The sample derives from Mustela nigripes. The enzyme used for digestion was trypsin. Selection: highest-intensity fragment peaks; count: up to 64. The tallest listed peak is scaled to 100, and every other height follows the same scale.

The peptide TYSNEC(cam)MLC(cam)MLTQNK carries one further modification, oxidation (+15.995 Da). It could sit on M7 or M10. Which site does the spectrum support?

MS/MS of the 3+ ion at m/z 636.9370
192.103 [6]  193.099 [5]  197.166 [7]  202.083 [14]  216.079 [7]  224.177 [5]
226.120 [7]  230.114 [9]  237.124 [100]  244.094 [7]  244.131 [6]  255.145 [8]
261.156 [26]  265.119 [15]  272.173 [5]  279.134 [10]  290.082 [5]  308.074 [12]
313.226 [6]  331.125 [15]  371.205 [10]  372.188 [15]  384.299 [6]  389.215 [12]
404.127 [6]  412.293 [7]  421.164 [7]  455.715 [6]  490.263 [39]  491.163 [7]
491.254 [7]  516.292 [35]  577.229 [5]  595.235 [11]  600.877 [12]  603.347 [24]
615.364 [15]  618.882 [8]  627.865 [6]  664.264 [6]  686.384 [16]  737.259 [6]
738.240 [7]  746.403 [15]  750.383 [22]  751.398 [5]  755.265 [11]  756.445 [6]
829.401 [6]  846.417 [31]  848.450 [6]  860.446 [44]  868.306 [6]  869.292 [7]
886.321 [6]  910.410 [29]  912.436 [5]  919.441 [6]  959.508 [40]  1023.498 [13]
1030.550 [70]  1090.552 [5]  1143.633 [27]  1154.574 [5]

Localized to M10: TYSNEC(cam)MLC(cam)M(ox)LTQNK. When tested against y(6) at 750.383, y(7) at 910.410 and y(8) at 1023.498, the placement at M10 holds and the placement at M7 does not.

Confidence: 0.99
Peak annotations:
- int(SN), 202.083
- int(TQ), 230.114
- a(2), 237.124
- int(NE), 244.094
- y(2)-NH3, 244.131
- y(2), 261.156
- b(2), 265.119
- int(EC(cam)), 290.082
- int(C(cam)M(ox)), 308.074
- int(SNE), 331.125
- y(3)-H2O, 371.205
- y(3)-NH3, 372.188
- y(3), 389.215
- int(NEC(cam)), 404.127
- y(7)++, 455.715
- y(4), 490.263
- b(5)-H2O, 577.229
- b(5), 595.235
- y(5), 603.347
- y(6)-CH4SO, 686.384
- b(6)-H2O, 737.259
- b(6)-NH3, 738.240
- y(6), 750.383
- b(6), 755.265
- y(7)-CH4SO, 846.417
- y(7), 910.410
- y(8), 1023.498
Probably co-isolated: KLAVNMVPFPR, charge 2, m/z 636.37; its peaks: y(2) 272.173, b(3) 313.226, b(4) 412.293, y(4) 516.292, y(5) 615.364, y(6) 746.403, b(7) 756.445, y(7) 860.446, y(9) 1030.550, y(10) 1143.633